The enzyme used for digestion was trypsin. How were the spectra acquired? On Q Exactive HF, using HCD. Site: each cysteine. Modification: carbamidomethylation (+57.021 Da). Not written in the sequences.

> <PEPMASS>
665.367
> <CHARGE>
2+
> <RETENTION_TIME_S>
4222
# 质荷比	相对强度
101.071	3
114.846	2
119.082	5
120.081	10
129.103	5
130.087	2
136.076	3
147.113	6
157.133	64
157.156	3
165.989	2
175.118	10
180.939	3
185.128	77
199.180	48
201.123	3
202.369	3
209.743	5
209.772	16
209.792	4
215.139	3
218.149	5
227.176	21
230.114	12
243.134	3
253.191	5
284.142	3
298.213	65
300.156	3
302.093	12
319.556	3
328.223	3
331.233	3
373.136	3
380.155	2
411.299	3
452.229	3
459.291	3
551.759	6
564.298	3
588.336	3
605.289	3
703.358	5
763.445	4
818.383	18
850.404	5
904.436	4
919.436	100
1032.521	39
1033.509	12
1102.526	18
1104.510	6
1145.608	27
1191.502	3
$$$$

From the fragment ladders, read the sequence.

Neutral precursor mass: 1328.719 Da, from m/z 665.367 at charge 2+.

Take water plus a proton (19.018) as the start and read the y series from the C-terminus:
y1 147.113: +128.095 = K
y2 218.149: +71.036 = A
y3 331.233: +113.084 = L/I
y4 459.291: +128.058 = Q
y5 588.336: +129.045 = E
y6 703.358: +115.022 = D
y7 818.383: +115.025 = D
y8 919.436: +101.053 = T
y9 1032.521: +113.085 = L/I
y10 1145.608: +113.087 = L/I
Gap from the last y ion to MH+: 184.12 = a gap that fits A + L/I (order open)

Start at 1.007 (a proton) and follow the b series from the N-terminus:
b2 185.128: +184.121 = a gap that fits A + L/I (order open)
b3 298.213: +113.085 = L/I
b4 411.299: +113.086 = L/I

Result: [184.121]LLTDDEQLAK, incomplete where a mass is shown. Each L may be isoleucine.

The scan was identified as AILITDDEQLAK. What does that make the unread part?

AI accounts for the 184.121 gap (calc. 184.121).
The peptide's calculated mass is 1328.719 Da.

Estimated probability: 0.99
Marked peaks: {"y1": 147.113, "y2": 218.149, "y3": 331.233, "y4": 459.291, "y5": 588.336, "y6": 703.358, "y7": 818.383, "y8": 919.436, "y9": 1032.521, "y10": 1145.608, "b2": 185.128, "b3": 298.213, "b4": 411.299, "y1-H2O": 129.103, "y1-NH3": 130.087, "y2-NH3": 201.123, "y10-H2O(2+)": 564.298, "a2": 157.133, "int(IL-CO)": 199.180, "int(IT)": 215.139, "int(IL)": 227.176, "int(LIT)": 328.223, "int(DEQ)": 373.136, "immonium Q": 101.071}